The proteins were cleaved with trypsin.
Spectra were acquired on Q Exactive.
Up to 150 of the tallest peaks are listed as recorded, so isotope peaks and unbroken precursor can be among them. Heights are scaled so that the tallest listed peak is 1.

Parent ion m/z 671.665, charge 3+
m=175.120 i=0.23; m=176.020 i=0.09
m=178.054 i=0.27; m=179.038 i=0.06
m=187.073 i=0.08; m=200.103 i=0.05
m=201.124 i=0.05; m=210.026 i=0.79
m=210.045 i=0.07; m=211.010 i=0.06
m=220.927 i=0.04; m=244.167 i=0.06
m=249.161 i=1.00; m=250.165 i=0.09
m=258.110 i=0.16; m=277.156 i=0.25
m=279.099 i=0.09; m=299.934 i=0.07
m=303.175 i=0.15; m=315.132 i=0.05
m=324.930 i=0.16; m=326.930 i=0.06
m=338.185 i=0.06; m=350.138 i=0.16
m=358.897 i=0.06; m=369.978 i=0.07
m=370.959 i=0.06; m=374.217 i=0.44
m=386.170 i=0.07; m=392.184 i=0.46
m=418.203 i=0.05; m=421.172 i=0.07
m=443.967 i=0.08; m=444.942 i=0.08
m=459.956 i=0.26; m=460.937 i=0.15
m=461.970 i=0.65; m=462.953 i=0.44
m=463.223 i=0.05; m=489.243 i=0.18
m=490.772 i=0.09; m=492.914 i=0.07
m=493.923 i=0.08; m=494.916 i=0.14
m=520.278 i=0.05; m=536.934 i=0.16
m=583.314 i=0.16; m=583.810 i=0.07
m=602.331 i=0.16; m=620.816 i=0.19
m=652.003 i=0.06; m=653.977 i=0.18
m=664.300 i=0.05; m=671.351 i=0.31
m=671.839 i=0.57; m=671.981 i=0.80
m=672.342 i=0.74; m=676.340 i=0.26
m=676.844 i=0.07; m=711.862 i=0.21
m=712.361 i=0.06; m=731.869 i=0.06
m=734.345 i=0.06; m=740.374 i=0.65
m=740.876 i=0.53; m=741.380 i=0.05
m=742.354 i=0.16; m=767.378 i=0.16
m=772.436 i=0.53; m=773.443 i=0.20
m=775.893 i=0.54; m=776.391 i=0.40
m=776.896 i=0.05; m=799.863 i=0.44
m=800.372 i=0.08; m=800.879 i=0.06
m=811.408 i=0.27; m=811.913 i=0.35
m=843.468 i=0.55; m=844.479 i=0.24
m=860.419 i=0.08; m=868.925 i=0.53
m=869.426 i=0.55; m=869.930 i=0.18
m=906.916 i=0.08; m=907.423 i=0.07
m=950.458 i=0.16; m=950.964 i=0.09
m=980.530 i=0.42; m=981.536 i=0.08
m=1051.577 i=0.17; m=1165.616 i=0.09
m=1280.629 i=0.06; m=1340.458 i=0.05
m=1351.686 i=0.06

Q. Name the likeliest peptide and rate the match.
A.
#1 LYDAAGAADNAHAGLLDAQR - secure

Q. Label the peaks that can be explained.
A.
  175.120 y(1)
  303.175 y(2)
  374.217 y(3)
  489.243 y(4)
  602.331 y(5)
  772.436 y(7)
  843.468 y(8)
  980.530 y(9)
  490.772 y(9)(2+)
  1051.577 y(10)
  1165.616 y(11)
  583.314 y(11)(2+)
  1280.629 y(12)
  1351.686 y(13)
  676.340 y(13)(2+)
  711.862 y(14)(2+)
  740.374 y(15)(2+)
  775.893 y(16)(2+)
  811.408 y(17)(2+)
  868.925 y(18)(2+)
  950.458 y(19)(2+)
  277.156 b(2)
  392.184 b(3)
  463.223 b(4)
  731.869 y(15)-NH3(2+)
  767.378 y(16)-NH3(2+)
  860.419 y(18)-NH3(2+)
  249.161 a(2)
  187.073 int. DA
  200.103 int. AQ
  258.110 int. DAA
  279.099 int. YD
  315.132 int. DAQ
  350.138 int. YDA
  421.172 int. YDAA
  250.165 a(2) 13C
  676.844 y(13)(2+) 13C
  712.361 y(14)(2+) 13C
  740.876 y(15)(2+) 13C
  741.380 y(15)(2+) 13C2
  773.443 y(7) 13C
  776.391 y(16)(2+) 13C
  776.896 y(16)(2+) 13C2
  811.913 y(17)(2+) 13C
  844.479 y(8) 13C
  869.426 y(18)(2+) 13C
  869.930 y(18)(2+) 13C2
  950.964 y(19)(2+) 13C
  981.536 y(9) 13C

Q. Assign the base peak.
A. Ion: a(2). m/z: 249.161. Corresponds to the first 2 residues (LY), charge 1+, minus CO.